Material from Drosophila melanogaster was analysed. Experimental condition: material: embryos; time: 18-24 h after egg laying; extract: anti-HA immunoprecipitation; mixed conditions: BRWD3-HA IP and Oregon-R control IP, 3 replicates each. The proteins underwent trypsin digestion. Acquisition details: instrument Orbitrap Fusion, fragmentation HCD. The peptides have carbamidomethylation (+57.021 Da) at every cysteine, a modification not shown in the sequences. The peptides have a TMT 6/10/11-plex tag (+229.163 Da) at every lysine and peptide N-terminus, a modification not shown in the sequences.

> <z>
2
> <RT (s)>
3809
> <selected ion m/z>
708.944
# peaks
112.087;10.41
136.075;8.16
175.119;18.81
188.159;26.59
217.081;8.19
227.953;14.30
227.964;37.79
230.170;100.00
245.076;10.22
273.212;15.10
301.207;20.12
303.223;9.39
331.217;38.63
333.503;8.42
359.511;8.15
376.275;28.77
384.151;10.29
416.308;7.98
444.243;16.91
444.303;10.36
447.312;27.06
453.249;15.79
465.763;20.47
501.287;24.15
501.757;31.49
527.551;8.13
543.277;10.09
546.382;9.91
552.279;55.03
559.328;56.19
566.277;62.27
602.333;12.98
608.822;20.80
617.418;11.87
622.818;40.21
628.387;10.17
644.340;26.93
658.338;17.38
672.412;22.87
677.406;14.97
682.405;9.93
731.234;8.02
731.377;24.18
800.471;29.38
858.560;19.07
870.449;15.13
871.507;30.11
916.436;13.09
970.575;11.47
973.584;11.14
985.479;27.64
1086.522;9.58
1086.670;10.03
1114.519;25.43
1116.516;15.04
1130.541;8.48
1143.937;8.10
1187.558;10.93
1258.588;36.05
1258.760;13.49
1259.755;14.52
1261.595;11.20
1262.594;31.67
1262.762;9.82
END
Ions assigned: 376.275 (y1) | 447.312 (y2) | 546.382 (y3) | 617.418 (y4) | 858.560 (y6) | 973.584 (y7) | 1086.670 (y8) | 331.217 (b1) | 444.303 (b2) | 559.328 (b3) | 672.412 (b4) | 800.471 (b5) | 871.507 (b6) | 970.575 (b7) | 303.223 (a1) | 416.308 (a2) | 230.170 (cleaved tag)
Peptide call: TLDLQAVAK 0.99
Modified residues: only the fixed ones
Formula: C58[13C]8H115N13[15N]2O18
Matched intensity: 33%
Bonds covered: 8 of 8